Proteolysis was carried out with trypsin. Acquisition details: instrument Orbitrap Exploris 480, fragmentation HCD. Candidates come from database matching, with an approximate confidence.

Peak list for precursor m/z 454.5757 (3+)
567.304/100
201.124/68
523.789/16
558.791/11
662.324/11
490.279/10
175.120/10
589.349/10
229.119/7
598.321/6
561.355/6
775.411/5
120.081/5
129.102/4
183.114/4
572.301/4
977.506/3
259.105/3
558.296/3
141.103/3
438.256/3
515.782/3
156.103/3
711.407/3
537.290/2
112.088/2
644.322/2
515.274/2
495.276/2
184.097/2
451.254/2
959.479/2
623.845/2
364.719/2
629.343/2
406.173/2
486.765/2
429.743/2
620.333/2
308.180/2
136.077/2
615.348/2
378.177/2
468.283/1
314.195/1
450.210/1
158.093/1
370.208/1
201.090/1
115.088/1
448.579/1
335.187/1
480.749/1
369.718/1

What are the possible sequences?
DLSGNFLFHRR
Probability: 99%

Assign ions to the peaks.
y1 (175.120) | y3 (468.283) | y4 (615.348) | y4^2 (308.180) | y5^2 (364.719) | y6^2 (438.256) | y7^2 (495.276) | y8^2 (523.789) | y9^2 (567.304) | y10^2 (623.845) | b2 (229.119) | y1-NH3 (158.093) | y2-NH3 (314.195) | y3-NH3 (451.254) | y4-NH3 (598.321) | y5-NH3 (711.407) | y6-NH3^2 (429.743) | y7-NH3^2 (486.765) | y8-NH3^2 (515.274) | y9-H2O^2 (558.296) | y9-NH3^2 (558.791) | a2 (201.124) | parent-H2O^3 (448.579) | SGN internal (259.105) | SGNF internal (406.173) | Imm-R-NH3 (112.088) | Imm-F (120.081)

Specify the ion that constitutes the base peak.
m/z 567.304 is labelled y9^2, which refers to the last 9 residues (SGNFLFHRR), charge 2+.